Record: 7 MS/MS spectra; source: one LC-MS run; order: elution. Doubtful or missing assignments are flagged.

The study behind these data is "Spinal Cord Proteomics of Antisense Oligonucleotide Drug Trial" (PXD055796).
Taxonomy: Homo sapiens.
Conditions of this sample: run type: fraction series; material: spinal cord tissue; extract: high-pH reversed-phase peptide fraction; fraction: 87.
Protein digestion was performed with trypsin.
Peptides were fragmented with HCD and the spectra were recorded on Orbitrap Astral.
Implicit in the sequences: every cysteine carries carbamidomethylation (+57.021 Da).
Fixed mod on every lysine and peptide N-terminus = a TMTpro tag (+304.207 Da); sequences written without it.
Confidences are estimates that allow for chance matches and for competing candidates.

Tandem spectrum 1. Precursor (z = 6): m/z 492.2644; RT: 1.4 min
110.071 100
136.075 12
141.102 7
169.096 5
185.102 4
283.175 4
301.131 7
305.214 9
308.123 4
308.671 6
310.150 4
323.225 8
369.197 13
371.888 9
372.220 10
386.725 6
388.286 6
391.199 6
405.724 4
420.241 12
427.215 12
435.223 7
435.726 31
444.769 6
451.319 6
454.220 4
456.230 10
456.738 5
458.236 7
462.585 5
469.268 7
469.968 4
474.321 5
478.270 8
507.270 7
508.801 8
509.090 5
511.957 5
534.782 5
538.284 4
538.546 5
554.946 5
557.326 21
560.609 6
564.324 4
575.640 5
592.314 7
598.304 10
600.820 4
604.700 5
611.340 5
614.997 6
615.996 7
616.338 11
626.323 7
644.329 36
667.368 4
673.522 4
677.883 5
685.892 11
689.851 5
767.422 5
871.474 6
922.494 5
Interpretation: DSHHPAR[Deamidated]TAHYGSLPQKSHGR, probability 0.70; or DSHHPARTAHYGSLPQKSHGR picked at isotope +1, probability 0.15; or anything else, probability 0.15
A deamidated peptide is hard to tell from a heavier isotope of the unmodified one.
Peak identities (best match):
110.071 100 "imm(H)"
136.075 12 "imm(Y)"
141.102 7 "PA-CO internal"
169.096 5 "PA internal"
185.102 4 "y3(2+)"
283.175 4 "unassigned"
301.131 7 "HY internal"
305.214 9 "cleaved tag"
308.123 4 "YGS internal"
308.671 6 "unassigned"
310.150 4 "TAH internal"
323.225 8 "unassigned"
369.197 13 "y3"
371.888 9 "y7(3+)"
372.220 10 "y7(3+) M+1"
386.725 6 "unassigned"
388.286 6 "unassigned"
391.199 6 "b4(2+)"
405.724 4 "unassigned"
420.241 12 "b1"
427.215 12 "unassigned"
435.223 7 "unassigned"
435.726 31 "unassigned"
444.769 6 "y5(2+)"
451.319 6 "unassigned"
454.220 4 "unassigned"
456.230 10 "y4"
456.738 5 "unassigned"
458.236 7 "unassigned"
462.585 5 "unassigned"
469.268 7 "unassigned"
469.968 4 "unassigned"
474.321 5 "unassigned"
478.270 8 "unassigned"
507.270 7 "b2"
508.801 8 "y6(2+)"
509.090 5 "unassigned"
511.957 5 "y11(3+)"
534.782 5 "unassigned"
538.284 4 "unassigned"
538.546 5 "unassigned"
554.946 5 "unassigned"
557.326 21 "y7(2+)"
560.609 6 "unassigned"
564.324 4 "unassigned"
575.640 5 "unassigned"
592.314 7 "unassigned"
598.304 10 "unassigned"
600.820 4 "unassigned"
604.700 5 "unassigned"
611.340 5 "unassigned"
614.997 6 "y14(3+)"
615.996 7 "unassigned"
616.338 11 "a3"
626.323 7 "b3-H2O"
644.329 36 "b3"
667.368 4 "y15(3+)"
673.522 4 "unassigned"
677.883 5 "unassigned"
685.892 11 "y10(2+)"
689.851 5 "unassigned"
767.422 5 "y11(2+)"
871.474 6 "y13(2+)"
922.494 5 "unassigned"

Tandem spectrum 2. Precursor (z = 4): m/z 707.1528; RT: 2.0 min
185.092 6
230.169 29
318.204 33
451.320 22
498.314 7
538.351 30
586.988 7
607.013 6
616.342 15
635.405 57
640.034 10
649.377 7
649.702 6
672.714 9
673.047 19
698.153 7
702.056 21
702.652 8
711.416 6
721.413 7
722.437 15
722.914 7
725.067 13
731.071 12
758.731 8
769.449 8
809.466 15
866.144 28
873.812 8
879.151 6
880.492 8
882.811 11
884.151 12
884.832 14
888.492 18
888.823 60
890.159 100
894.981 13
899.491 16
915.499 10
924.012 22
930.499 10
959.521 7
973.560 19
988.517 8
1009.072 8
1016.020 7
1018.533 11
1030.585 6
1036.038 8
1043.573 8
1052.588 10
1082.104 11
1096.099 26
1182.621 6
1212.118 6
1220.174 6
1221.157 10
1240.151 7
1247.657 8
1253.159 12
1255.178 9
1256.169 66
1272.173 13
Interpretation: KGEAAAERPGEAAVASSPSK, probability 0.90
Precursor mass error: -1.5 ppm
Bonds covered: 9 of 19
Peak identities:
185.092 6 "unassigned"
230.169 29 "unassigned"
318.204 33 "y3(2+)"
451.320 22 "y1"
498.314 7 "unassigned"
538.351 30 "y2"
586.988 7 "unassigned"
607.013 6 "unassigned"
616.342 15 "b13(3+)"
635.405 57 "y3"
640.034 10 "unassigned"
649.377 7 "b14(3+)"
649.702 6 "unassigned"
672.714 9 "unassigned"
673.047 19 "b15(3+)"
698.153 7 "unassigned"
702.056 21 "b16(3+)"
702.652 8 "precursor-H2O(4+)"
711.416 6 "b8(2+)"
721.413 7 "unassigned"
722.437 15 "y4"
722.914 7 "unassigned"
725.067 13 "unassigned"
731.071 12 "b17(3+)"
758.731 8 "unassigned"
769.449 8 "unassigned"
809.466 15 "y5"
866.144 28 "unassigned"
873.812 8 "unassigned"
879.151 6 "unassigned"
880.492 8 "y6"
882.811 11 "unassigned"
884.151 12 "unassigned"
884.832 14 "unassigned"
888.492 18 "b12(2+)"
888.823 60 "unassigned"
890.159 100 "unassigned"
894.981 13 "unassigned"
899.491 16 "unassigned"
915.499 10 "b13-NH3(2+)"
924.012 22 "b13(2+)"
930.499 10 "unassigned"
959.521 7 "unassigned"
973.560 19 "b14(2+)"
988.517 8 "unassigned"
1009.072 8 "b15(2+)"
1016.020 7 "unassigned"
1018.533 11 "unassigned"
1030.585 6 "unassigned"
1036.038 8 "y19-H2O(2+)"
1043.573 8 "b16-H2O(2+)"
1052.588 10 "b16(2+)"
1082.104 11 "unassigned"
1096.099 26 "b17(2+)"
1182.621 6 "unassigned"
1212.118 6 "unassigned"
1220.174 6 "unassigned"
1221.157 10 "unassigned"
1240.151 7 "unassigned"
1247.657 8 "unassigned"
1253.159 12 "unassigned"
1255.178 9 "unassigned"
1256.169 66 "unassigned"
1272.173 13 "unassigned"

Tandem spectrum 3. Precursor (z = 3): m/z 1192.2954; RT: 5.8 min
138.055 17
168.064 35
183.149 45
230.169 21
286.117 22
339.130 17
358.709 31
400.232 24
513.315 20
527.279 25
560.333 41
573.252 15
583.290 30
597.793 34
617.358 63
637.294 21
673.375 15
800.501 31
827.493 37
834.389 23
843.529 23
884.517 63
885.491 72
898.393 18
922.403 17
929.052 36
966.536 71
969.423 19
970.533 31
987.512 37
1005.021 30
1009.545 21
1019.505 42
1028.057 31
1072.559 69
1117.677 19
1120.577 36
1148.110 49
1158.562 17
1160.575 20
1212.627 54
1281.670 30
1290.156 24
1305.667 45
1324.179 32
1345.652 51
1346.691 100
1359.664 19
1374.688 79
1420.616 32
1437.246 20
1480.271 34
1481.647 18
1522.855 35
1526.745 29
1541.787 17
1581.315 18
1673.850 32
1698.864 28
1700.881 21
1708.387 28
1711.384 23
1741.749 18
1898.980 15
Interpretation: GPTGPIGPP[Oxidation]GP[Oxidation]AGQP[Oxidation]GDKGEGGAP[Oxidation]GLP[Oxidation]GIAGPR, probability 0.20; or GPTGPIGP[Oxidation]P[Oxidation]GPAGQP[Oxidation]GDKGEGGAP[Oxidation]GLP[Oxidation]GIAGPR, probability 0.20; or anything else, probability 0.60
These differ only in where the modification sits.
Peak identities (best match):
138.055 17 "unassigned"
168.064 35 "unassigned"
183.149 45 "unassigned"
230.169 21 "unassigned"
286.117 22 "unassigned"
339.130 17 "unassigned"
358.709 31 "unassigned"
400.232 24 "y4"
513.315 20 "y5"
527.279 25 "unassigned"
560.333 41 "b3"
573.252 15 "unassigned"
583.290 30 "unassigned"
597.793 34 "unassigned"
617.358 63 "b4"
637.294 21 "unassigned"
673.375 15 "unassigned"
800.501 31 "unassigned"
827.493 37 "b6"
834.389 23 "unassigned"
843.529 23 "unassigned"
884.517 63 "b7"
885.491 72 "y16(2+)"
898.393 18 "unassigned"
922.403 17 "unassigned"
929.052 36 "unassigned"
966.536 71 "y10"
969.423 19 "unassigned"
970.533 31 "unassigned"
987.512 37 "unassigned"
1005.021 30 "unassigned"
1009.545 21 "unassigned"
1019.505 42 "unassigned"
1028.057 31 "y19(2+)"
1072.559 69 "unassigned"
1117.677 19 "unassigned"
1120.577 36 "y21(2+)"
1148.110 49 "b19(2+)"
1158.562 17 "unassigned"
1160.575 20 "unassigned"
1212.627 54 "b20(2+)"
1281.670 30 "unassigned"
1290.156 24 "unassigned"
1305.667 45 "unassigned"
1324.179 32 "unassigned"
1345.652 51 "unassigned"
1346.691 100 "unassigned"
1359.664 19 "unassigned"
1374.688 79 "y27(2+)"
1420.616 32 "unassigned"
1437.246 20 "unassigned"
1480.271 34 "unassigned"
1481.647 18 "unassigned"
1522.855 35 "unassigned"
1526.745 29 "unassigned"
1541.787 17 "unassigned"
1581.315 18 "unassigned"
1673.850 32 "b16-NH3"
1698.864 28 "unassigned"
1700.881 21 "b32(2+)"
1708.387 28 "unassigned"
1711.384 23 "unassigned"
1741.749 18 "unassigned"
1898.980 15 "unassigned"

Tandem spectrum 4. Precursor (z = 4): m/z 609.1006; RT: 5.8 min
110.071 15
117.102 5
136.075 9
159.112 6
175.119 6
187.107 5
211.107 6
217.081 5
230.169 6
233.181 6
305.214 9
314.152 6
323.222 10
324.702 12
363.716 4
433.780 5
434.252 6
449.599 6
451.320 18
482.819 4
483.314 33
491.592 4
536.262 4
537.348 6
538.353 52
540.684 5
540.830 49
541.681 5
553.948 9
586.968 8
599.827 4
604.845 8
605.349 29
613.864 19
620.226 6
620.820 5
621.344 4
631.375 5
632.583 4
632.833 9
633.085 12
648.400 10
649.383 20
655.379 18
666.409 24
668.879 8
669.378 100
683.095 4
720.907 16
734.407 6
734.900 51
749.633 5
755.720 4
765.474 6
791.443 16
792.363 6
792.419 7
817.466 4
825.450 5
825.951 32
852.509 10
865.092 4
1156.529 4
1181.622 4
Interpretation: KEVDEQMLSVQSK, probability 0.99
Precursor mass error: -1.4 ppm
Bonds covered: 11 of 12
Peak identities:
110.071 15 "unassigned"
117.102 5 "unassigned"
136.075 9 "unassigned"
159.112 6 "SV-CO internal"
175.119 6 "unassigned"
187.107 5 "SV internal"
211.107 6 "unassigned"
217.081 5 "unassigned"
230.169 6 "unassigned"
233.181 6 "unassigned"
305.214 9 "cleaved tag"
314.152 6 "unassigned"
323.222 10 "unassigned"
324.702 12 "y3-H2O(2+)"
363.716 4 "unassigned"
433.780 5 "b2(2+)"
434.252 6 "unassigned"
449.599 6 "unassigned"
451.320 18 "y1"
482.819 4 "unassigned"
483.314 33 "b3(2+)"
491.592 4 "unassigned"
536.262 4 "unassigned"
537.348 6 "unassigned"
538.353 52 "y2"
540.684 5 "unassigned"
540.830 49 "b4(2+)"
541.681 5 "unassigned"
553.948 9 "unassigned"
586.968 8 "unassigned"
599.827 4 "unassigned"
604.845 8 "precursor-NH3(4+)"
605.349 29 "b5(2+)"
613.864 19 "unassigned"
620.226 6 "unassigned"
620.820 5 "unassigned"
621.344 4 "unassigned"
631.375 5 "unassigned"
632.583 4 "unassigned"
632.833 9 "unassigned"
633.085 12 "unassigned"
648.400 10 "y3-H2O"
649.383 20 "y3-NH3"
655.379 18 "unassigned"
666.409 24 "y3"
668.879 8 "unassigned"
669.378 100 "b6(2+)"
683.095 4 "unassigned"
720.907 16 "unassigned"
734.407 6 "unassigned"
734.900 51 "b7(2+)"
749.633 5 "unassigned"
755.720 4 "unassigned"
765.474 6 "y4"
791.443 16 "b8(2+)"
792.363 6 "unassigned"
792.419 7 "unassigned"
817.466 4 "unassigned"
825.450 5 "unassigned"
825.951 32 "b9-H2O(2+)"
852.509 10 "y5"
865.092 4 "unassigned"
1156.529 4 "unassigned"
1181.622 4 "unassigned"

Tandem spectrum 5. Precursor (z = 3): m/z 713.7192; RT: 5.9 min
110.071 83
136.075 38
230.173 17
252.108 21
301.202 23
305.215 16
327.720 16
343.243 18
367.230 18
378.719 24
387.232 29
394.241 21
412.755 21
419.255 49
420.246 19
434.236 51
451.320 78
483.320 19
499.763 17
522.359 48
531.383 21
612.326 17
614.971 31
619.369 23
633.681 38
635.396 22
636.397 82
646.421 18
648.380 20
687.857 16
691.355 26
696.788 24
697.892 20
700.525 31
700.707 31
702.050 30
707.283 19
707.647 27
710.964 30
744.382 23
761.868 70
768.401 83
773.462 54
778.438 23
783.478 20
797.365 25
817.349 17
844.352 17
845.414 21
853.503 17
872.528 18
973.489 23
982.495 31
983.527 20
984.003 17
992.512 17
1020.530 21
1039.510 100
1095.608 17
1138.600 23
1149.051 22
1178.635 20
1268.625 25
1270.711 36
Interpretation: NWYVDGVEVHNAK, probability 0.99
Precursor mass error: -2.2 ppm
Bonds covered: 10 of 12
Peak identities:
110.071 83 "imm(H)"
136.075 38 "imm(Y)"
230.173 17 "unassigned"
252.108 21 "unassigned"
301.202 23 "unassigned"
305.215 16 "cleaved tag"
327.720 16 "unassigned"
343.243 18 "unassigned"
367.230 18 "unassigned"
378.719 24 "y4-NH3(2+)"
387.232 29 "y4(2+)"
394.241 21 "unassigned"
412.755 21 "unassigned"
419.255 49 "b1"
420.246 19 "unassigned"
434.236 51 "unassigned"
451.320 78 "y1"
483.320 19 "unassigned"
499.763 17 "unassigned"
522.359 48 "y2"
531.383 21 "unassigned"
612.326 17 "unassigned"
614.971 31 "unassigned"
619.369 23 "y3-NH3"
633.681 38 "unassigned"
635.396 22 "unassigned"
636.397 82 "y3"
646.421 18 "unassigned"
648.380 20 "unassigned"
687.857 16 "unassigned"
691.355 26 "unassigned"
696.788 24 "unassigned"
697.892 20 "unassigned"
700.525 31 "unassigned"
700.707 31 "unassigned"
702.050 30 "unassigned"
707.283 19 "unassigned"
707.647 27 "unassigned"
710.964 30 "unassigned"
744.382 23 "unassigned"
761.868 70 "unassigned"
768.401 83 "b3"
773.462 54 "y4"
778.438 23 "unassigned"
783.478 20 "unassigned"
797.365 25 "unassigned"
817.349 17 "unassigned"
844.352 17 "unassigned"
845.414 21 "unassigned"
853.503 17 "unassigned"
872.528 18 "y5"
973.489 23 "unassigned"
982.495 31 "b5"
983.527 20 "unassigned"
984.003 17 "unassigned"
992.512 17 "unassigned"
1020.530 21 "unassigned"
1039.510 100 "b6"
1095.608 17 "unassigned"
1138.600 23 "b7"
1149.051 22 "unassigned"
1178.635 20 "unassigned"
1268.625 25 "unassigned"
1270.711 36 "unassigned"

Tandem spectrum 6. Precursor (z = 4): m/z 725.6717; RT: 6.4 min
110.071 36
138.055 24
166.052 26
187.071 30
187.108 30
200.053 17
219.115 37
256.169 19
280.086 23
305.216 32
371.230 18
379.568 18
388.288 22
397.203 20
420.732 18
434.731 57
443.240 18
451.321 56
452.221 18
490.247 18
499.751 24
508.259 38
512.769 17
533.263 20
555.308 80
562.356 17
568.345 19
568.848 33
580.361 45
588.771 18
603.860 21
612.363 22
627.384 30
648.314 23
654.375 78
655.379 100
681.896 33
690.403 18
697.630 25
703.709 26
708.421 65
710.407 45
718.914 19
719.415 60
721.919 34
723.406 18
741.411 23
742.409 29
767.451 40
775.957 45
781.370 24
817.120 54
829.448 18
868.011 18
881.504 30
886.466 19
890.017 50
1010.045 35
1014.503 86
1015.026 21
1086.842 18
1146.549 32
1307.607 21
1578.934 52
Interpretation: QKEAASR[Deamidated]GILDVQSVQEK, probability 0.40; or anything else, probability 0.60
Peak identities:
110.071 36 "unassigned"
138.055 24 "unassigned"
166.052 26 "unassigned"
187.071 30 "unassigned"
187.108 30 "unassigned"
200.053 17 "unassigned"
219.115 37 "unassigned"
256.169 19 "unassigned"
280.086 23 "unassigned"
305.216 32 "cleaved tag"
371.230 18 "unassigned"
379.568 18 "unassigned"
388.288 22 "unassigned"
397.203 20 "unassigned"
420.732 18 "unassigned"
434.731 57 "unassigned"
443.240 18 "unassigned"
451.321 56 "y1"
452.221 18 "unassigned"
490.247 18 "unassigned"
499.751 24 "unassigned"
508.259 38 "unassigned"
512.769 17 "unassigned"
533.263 20 "unassigned"
555.308 80 "unassigned"
562.356 17 "y2-H2O"
568.345 19 "unassigned"
568.848 33 "b5(2+)"
580.361 45 "y2"
588.771 18 "unassigned"
603.860 21 "unassigned"
612.363 22 "b6(2+)"
627.384 30 "unassigned"
648.314 23 "unassigned"
654.375 78 "unassigned"
655.379 100 "unassigned"
681.896 33 "b7-H2O(2+)"
690.403 18 "y3-H2O"
697.630 25 "unassigned"
703.709 26 "unassigned"
708.421 65 "y3"
710.407 45 "b8-H2O(2+)"
718.914 19 "unassigned"
719.415 60 "b8(2+)"
721.919 34 "unassigned"
723.406 18 "y10-NH3(2+)"
741.411 23 "unassigned"
742.409 29 "unassigned"
767.451 40 "b9-NH3(2+)"
775.957 45 "b9(2+)"
781.370 24 "unassigned"
817.120 54 "b17(3+)"
829.448 18 "unassigned"
868.011 18 "unassigned"
881.504 30 "b11-NH3(2+)"
886.466 19 "unassigned"
890.017 50 "b11(2+)"
1010.045 35 "unassigned"
1014.503 86 "unassigned"
1015.026 21 "unassigned"
1086.842 18 "unassigned"
1146.549 32 "unassigned"
1307.607 21 "unassigned"
1578.934 52 "unassigned"

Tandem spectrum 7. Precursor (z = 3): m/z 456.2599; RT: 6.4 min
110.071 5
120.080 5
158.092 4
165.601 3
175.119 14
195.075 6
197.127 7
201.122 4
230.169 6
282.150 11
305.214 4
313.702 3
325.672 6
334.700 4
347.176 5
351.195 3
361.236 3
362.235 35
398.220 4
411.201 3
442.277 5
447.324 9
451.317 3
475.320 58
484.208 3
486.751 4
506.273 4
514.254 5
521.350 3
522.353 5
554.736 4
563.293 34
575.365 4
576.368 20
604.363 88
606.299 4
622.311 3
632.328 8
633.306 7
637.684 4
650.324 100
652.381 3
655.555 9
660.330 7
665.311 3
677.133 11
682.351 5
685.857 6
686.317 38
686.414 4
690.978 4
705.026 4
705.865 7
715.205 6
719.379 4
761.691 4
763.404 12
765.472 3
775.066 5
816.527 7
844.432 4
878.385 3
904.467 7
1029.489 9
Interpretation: GLEISGTFT[Dehydrated]R, probability 0.45; or GLEISGT[Dehydrated]FTR, probability 0.45
These differ only in where the modification sits.
Peak identities (best match):
110.071 5 "unassigned"
120.080 5 "imm(F)"
158.092 4 "y1-NH3"
165.601 3 "unassigned"
175.119 14 "y1"
195.075 6 "unassigned"
197.127 7 "unassigned"
201.122 4 "IS internal"
230.169 6 "unassigned"
282.150 11 "y5(2+)"
305.214 4 "cleaved tag"
313.702 3 "unassigned"
325.672 6 "unassigned"
334.700 4 "unassigned"
347.176 5 "unassigned"
351.195 3 "unassigned"
361.236 3 "unassigned"
362.235 35 "b1"
398.220 4 "unassigned"
411.201 3 "unassigned"
442.277 5 "unassigned"
447.324 9 "a2"
451.317 3 "unassigned"
475.320 58 "b2"
484.208 3 "unassigned"
486.751 4 "unassigned"
506.273 4 "y4"
514.254 5 "unassigned"
521.350 3 "unassigned"
522.353 5 "unassigned"
554.736 4 "unassigned"
563.293 34 "y5"
575.365 4 "unassigned"
576.368 20 "a3"
604.363 88 "b3"
606.299 4 "unassigned"
622.311 3 "unassigned"
632.328 8 "unassigned"
633.306 7 "y6-NH3"
637.684 4 "unassigned"
650.324 100 "y6"
652.381 3 "unassigned"
655.555 9 "unassigned"
660.330 7 "unassigned"
665.311 3 "unassigned"
677.133 11 "unassigned"
682.351 5 "unassigned"
685.857 6 "unassigned"
686.317 38 "unassigned"
686.414 4 "unassigned"
690.978 4 "unassigned"
705.026 4 "unassigned"
705.865 7 "unassigned"
715.205 6 "unassigned"
719.379 4 "unassigned"
761.691 4 "unassigned"
763.404 12 "y7"
765.472 3 "unassigned"
775.066 5 "unassigned"
816.527 7 "unassigned"
844.432 4 "unassigned"
878.385 3 "unassigned"
904.467 7 "unassigned"
1029.489 9 "unassigned"